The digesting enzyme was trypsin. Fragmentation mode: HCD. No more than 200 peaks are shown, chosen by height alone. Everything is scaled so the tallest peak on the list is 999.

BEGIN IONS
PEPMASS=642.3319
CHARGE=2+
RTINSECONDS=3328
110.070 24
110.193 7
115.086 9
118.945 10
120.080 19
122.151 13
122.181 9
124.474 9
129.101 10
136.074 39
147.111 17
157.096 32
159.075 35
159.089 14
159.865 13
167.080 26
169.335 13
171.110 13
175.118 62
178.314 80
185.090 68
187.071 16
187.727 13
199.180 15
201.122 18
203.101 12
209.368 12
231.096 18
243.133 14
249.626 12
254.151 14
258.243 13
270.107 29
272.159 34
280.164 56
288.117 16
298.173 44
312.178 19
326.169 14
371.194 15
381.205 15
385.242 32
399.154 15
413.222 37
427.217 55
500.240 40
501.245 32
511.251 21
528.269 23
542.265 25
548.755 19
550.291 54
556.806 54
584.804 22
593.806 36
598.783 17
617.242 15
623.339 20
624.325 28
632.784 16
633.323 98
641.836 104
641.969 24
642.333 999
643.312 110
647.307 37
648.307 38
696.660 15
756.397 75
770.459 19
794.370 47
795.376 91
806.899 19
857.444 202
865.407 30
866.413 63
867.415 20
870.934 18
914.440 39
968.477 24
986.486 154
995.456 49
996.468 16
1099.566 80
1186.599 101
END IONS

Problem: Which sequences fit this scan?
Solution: PSLETLTETHR, 0.99

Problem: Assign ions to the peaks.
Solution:
immonium H	110.070
a(2)	157.096
b(2)-H2O	167.080
y(1)	175.118
b(2)	185.090
internal SL	201.122
internal ET-CO	203.101
internal ET	231.096
internal LE	243.133
b(3)-H2O	280.164
b(3)	298.173
y(2)	312.178
y(3)	413.222
b(4)	427.217
b(5)	528.269
y(4)	542.265
y(9)^2	550.291
y(10)-H2O^2	584.804
y(10)^2	593.806
b(6)-H2O	623.339
p-H2O^2	633.323
p^2	642.333
y(6)	756.397
y(7)	857.444
y(8)-H2O	968.477
y(8)	986.486
y(9)	1099.566
y(10)	1186.599